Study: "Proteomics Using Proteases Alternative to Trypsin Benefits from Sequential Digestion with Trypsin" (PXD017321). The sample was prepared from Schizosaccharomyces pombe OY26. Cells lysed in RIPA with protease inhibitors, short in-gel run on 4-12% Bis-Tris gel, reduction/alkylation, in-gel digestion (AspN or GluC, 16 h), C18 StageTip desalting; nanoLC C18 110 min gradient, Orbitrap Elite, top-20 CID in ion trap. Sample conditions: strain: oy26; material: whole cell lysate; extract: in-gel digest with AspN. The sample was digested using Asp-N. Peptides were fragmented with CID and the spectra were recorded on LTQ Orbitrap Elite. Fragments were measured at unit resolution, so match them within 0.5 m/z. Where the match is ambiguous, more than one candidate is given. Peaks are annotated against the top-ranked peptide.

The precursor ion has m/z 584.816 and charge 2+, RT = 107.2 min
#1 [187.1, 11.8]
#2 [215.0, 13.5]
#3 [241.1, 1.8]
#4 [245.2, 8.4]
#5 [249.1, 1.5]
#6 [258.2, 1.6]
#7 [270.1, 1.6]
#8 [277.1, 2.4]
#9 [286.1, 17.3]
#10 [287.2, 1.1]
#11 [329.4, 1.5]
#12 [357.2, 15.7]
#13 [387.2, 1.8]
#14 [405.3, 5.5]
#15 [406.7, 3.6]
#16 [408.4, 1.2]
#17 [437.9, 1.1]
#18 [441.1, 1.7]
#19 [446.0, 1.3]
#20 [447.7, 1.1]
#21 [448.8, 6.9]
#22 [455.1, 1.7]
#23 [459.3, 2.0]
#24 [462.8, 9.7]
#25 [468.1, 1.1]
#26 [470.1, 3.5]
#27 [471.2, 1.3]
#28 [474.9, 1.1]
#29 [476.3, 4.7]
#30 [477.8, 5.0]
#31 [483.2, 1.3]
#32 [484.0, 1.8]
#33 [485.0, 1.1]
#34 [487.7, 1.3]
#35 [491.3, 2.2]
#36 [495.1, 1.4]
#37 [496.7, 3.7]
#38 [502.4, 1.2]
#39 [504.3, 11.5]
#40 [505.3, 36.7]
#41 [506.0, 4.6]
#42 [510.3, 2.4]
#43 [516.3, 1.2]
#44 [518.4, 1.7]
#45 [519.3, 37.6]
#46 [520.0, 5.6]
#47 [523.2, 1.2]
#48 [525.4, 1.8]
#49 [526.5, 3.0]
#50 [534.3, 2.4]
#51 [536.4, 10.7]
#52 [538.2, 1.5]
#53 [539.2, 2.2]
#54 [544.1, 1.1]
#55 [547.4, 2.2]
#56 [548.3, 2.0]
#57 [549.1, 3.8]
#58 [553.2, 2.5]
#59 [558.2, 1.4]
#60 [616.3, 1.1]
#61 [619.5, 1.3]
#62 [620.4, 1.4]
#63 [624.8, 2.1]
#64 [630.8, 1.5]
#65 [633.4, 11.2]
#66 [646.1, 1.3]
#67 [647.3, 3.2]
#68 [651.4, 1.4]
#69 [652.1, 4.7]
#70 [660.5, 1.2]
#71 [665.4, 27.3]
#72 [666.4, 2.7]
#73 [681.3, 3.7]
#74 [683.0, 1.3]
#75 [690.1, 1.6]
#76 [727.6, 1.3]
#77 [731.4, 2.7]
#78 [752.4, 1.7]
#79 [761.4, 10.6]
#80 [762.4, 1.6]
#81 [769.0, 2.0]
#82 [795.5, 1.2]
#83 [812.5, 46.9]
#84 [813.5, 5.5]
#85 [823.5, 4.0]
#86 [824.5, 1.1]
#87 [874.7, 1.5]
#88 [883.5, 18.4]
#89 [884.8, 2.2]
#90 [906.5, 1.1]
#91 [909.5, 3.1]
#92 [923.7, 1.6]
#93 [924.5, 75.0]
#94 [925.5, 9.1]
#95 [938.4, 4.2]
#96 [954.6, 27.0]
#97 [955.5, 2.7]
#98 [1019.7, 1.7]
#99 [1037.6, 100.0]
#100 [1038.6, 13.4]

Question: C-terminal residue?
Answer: Leucine or isoleucine, written L/I.

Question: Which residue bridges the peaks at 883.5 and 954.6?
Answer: Difference 71.1, in line with alanine (A) (residue mass 71.0).

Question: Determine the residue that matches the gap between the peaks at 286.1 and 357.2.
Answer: The spacing comes out at 71.1. That corresponds to alanine (A), residue mass 71.0.

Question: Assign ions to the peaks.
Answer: 245.2: y2; 536.4: y4; 665.4: y5; 812.5: y6; 406.7: y6++; 883.5: y7; 954.6: y8; 477.8: y8++; 215.0: b2; 286.1: b3; 357.2: b4; 504.3: b5; 633.4: b6; 761.4: b7; 924.5: b8; 462.8: b8++; 1037.6: b9; 187.1: a2; 476.3: a5; 519.3: b9++ or y4-NH3; 666.4: y5 M+1; 762.4: b7 M+1; 813.5: y6 M+1; 925.5: b8 M+1; 955.5: y8 M+1; 1038.6: b9 M+1

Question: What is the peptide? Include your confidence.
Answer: DVAAFEKYLI
Match confidence: 99%

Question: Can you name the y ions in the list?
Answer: y2, y4, y5, y6, y7 and y8.

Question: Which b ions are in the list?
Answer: b2, b3, b4, b5, b6, b7, b8 and b9.

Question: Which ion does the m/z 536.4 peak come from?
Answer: At m/z 536.4 the ion is y4, which denotes the last 4 residues (KYLI), charge 1+.